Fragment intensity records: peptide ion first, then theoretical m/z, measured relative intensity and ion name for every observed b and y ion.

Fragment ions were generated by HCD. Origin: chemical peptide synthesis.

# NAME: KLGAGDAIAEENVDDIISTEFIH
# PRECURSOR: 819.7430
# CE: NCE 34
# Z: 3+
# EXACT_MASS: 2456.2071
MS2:
156.08 [100.0] <y1>
242.19 [3.6] <b2>
269.16 [42.0] <y2>
299.21 [1.9] <b3>
307.17 [1.3] <b7++>
363.71 [2.0] <b8++>
370.24 [7.1] <b4>
399.23 [3.3] <b9++>
416.23 [26.9] <y3>
427.27 [3.0] <b5>
463.75 [5.3] <b10++>
528.27 [8.5] <b11++>
542.29 [14.6] <b6>
545.27 [15.6] <y4>
585.29 [6.9] <b12++>
613.33 [30.1] <b7>
634.83 [15.5] <b13++>
646.32 [19.0] <y5>
726.41 [76.0] <b8>
733.35 [67.9] <y6>
749.85 [3.6] <b15++>
797.45 [45.0] <b9>
806.40 [2.2] <b16++>
846.44 [50.3] <y7>
926.49 [40.6] <b10>
959.52 [8.4] <y8>
1055.54 [26.0] <b11>
1074.55 [9.5] <y9>
1151.58 [2.5] <b22++>
1169.58 [28.9] <b12>
1189.57 [20.1] <y10>
1268.65 [2.5] <b13>
1288.64 [2.8] <y11>
1383.68 [2.2] <b14>
1498.70 [6.5] <b15>

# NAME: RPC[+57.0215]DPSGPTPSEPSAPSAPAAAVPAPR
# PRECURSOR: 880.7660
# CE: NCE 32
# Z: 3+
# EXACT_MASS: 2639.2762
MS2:
175.12 [4.3] <y1>
254.16 [2.2] <b2>
272.17 [4.0] <y2>
343.21 [2.3] <y3>
414.19 [2.0] <b3>
425.25 [12.8] <y9++>
434.19 [2.5] <b8++>
440.26 [39.8] <y4>
460.77 [4.3] <y10++>
484.72 [3.3] <b9++>
529.22 [45.3] <b4>
533.24 [3.4] <b10++>
539.33 [7.9] <y5>
552.81 [11.4] <y12++>
576.76 [1.7] <b11++>
588.33 [2.8] <y13++>
610.37 [13.0] <y6>
641.28 [5.4] <b12++>
680.37 [6.7] <y15++>
681.40 [14.7] <y7>
713.30 [9.1] <b6>
733.32 [2.4] <b14++>
752.44 [8.7] <y8>
768.84 [3.5] <b15++>
770.33 [14.3] <b7>
849.49 [100.0] <y9>
920.53 [12.2] <y10>
968.43 [48.7] <b9>
1007.56 [13.0] <y11>
1104.62 [98.6] <y12>
1152.51 [4.7] <b11>
1175.65 [7.2] <y13>
1262.69 [7.8] <y14>
1281.55 [38.8] <b12>
1359.74 [29.7] <y15>
1465.64 [2.7] <b14>
1536.67 [13.0] <b15>

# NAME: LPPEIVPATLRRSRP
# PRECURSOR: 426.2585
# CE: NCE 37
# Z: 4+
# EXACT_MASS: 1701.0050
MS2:
116.07 [6.8] <y1>
211.14 [23.5] <b2>
272.17 [5.6] <y2>
319.53 [2.7] <y8+++>
351.88 [28.8] <y9+++>
359.20 [7.6] <y3>
384.90 [6.3] <y10+++>
422.60 [5.3] <y11+++>
437.24 [29.8] <b4>
443.27 [4.9] <y7++>
465.61 [14.6] <y12+++>
478.79 [59.5] <y8++>
497.96 [19.8] <y13+++>
527.32 [100.0] <y9++>
550.32 [4.5] <b5>
576.85 [44.8] <y10++>
633.39 [68.8] <y11++>
649.39 [35.3] <b6>
697.91 [69.6] <y12++>
746.44 [5.7] <y13++>
746.44 [5.7] <b7>